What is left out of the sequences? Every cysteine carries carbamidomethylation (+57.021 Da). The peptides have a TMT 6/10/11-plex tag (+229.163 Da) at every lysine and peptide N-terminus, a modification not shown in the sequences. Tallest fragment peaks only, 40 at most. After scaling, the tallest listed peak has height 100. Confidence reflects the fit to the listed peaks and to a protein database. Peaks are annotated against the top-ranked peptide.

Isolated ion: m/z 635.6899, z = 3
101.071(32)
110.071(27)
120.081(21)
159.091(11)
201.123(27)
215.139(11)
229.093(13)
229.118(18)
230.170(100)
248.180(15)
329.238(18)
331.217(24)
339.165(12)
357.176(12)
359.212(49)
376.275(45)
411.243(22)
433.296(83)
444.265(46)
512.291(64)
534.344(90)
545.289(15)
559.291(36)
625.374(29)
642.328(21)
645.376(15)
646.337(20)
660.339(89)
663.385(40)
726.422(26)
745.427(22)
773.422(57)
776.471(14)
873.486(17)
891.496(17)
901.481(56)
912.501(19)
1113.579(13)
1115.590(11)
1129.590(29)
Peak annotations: 101.071 imm(Q), 201.123 int ID-CO, 215.139 int TI, 229.118 int ID, 230.170 intact tag, 329.238 b1+, 357.176 int QID, 376.275 y1+, 433.296 y2+, 444.265 b2+, 534.344 y3+, 559.291 b3+, 642.328 b4-H2O+, 645.376 y4-H2O+, 660.339 b4+, 663.385 y4+, 745.427 a5+, 773.422 b5+, 776.471 y5+, 873.486 y6-H2O+, 891.496 y6+, 901.481 b6+, 1129.590 b8+
Proposed sequence: VN[+0.9840]DTIQIDLETGK [0.99]
PTMs: deamidation on N2
Monoisotopic mass: 1904.0508 Da
Error: -1.5 ppm
Share of listed intensity explained: 70%
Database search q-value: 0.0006
Observed mass: 1904.048 Da
Stretches of unproven order: none

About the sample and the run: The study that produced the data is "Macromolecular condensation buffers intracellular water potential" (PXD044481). Species of origin: Mus musculus. Sample conditions: material: primary lung fibroblasts; tmt channels: control, hypoosmotic, hyperosmotic, low temperature, high temperature (duplicates) mixed in one run. The proteins had been digested by trypsin. Mass spectrometer: Q Exactive. Fragmentation method: HCD.